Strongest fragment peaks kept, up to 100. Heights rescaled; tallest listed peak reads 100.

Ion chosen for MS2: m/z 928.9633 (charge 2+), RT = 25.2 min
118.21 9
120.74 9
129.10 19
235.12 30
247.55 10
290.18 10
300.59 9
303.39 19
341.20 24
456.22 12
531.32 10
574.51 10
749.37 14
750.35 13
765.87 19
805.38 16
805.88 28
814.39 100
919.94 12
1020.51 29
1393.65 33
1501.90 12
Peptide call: TKPHC[Carbamidomethyl]NVGTIGHVDHGK
Reliability: fairly confident
Modified residues: carbamidomethylation on C5
Chemical formula: C78H125N27O24S
Mass error: +0.5 ppm
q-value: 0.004
Neutral mass: 1855.912 Da
Peaks accounted for: 129.10 [y1-H2O]; 235.12 [internal PH]; 341.20 [y3]; 456.22 [y4]; 749.37 [y7]; 750.35 [b14-NH3++]; 765.87 [y14++]; 805.38 [y15-H2O++]; 805.88 [y15-NH3++]; 814.39 [y15++]; 919.94 [p-H2O++]; 1020.51 [y10]; 1393.65 [y13]

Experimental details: The protease here was trypsin. Instrument and fragmentation method: Q Exactive, HCD.